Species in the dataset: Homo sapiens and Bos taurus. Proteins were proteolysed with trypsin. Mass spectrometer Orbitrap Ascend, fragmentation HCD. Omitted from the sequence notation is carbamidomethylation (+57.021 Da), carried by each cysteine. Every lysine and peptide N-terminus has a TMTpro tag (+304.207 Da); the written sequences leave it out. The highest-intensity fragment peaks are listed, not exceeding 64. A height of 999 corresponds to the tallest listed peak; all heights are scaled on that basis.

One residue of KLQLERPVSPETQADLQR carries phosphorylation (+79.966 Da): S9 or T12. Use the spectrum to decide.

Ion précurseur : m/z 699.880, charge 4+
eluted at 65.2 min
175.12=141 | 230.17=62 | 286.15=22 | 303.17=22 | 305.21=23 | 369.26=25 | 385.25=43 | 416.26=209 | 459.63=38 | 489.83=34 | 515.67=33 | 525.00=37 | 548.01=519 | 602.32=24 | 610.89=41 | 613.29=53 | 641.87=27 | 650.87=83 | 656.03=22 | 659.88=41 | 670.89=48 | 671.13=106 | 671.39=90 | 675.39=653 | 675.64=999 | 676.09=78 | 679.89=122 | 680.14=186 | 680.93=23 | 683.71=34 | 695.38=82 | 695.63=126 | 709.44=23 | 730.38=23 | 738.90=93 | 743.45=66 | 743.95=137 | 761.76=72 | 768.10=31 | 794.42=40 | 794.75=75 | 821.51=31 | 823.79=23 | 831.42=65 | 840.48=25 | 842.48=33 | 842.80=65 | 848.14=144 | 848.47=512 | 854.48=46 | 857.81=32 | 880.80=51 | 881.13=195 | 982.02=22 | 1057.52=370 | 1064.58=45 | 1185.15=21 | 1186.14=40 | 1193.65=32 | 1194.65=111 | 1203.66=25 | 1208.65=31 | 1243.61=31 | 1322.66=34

The observation of b11^3 at 656.03, y7 at 831.42 and y9 at 1057.52 is consistent with S9 and inconsistent with T12. Modification site S9, peptide KLQLERPVS(ph)PETQADLQR.

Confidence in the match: secure, 99%
Matched peaks:
  675.64 precursor-H3PO4^4 M+1
  675.39 precursor-H3PO4^4
  1057.52 y9
  416.26 y3
  175.12 y1
  695.63 precursor-NH3^4
  695.38 precursor-H2O^4
  794.75 b15^3 M+1
  831.42 y7
  610.89 b5^2
  794.42 b15^3
  459.63 b6^3
  525.00 b8^3
  1322.66 y12-H3PO4
  489.83 b3^2
  821.51 b9-H3PO4^2
  369.26 b1^2
  602.32 y5
  305.21 whole tag
  730.38 y6
  303.17 y2
  286.15 y2-NH3
  656.03 b11^3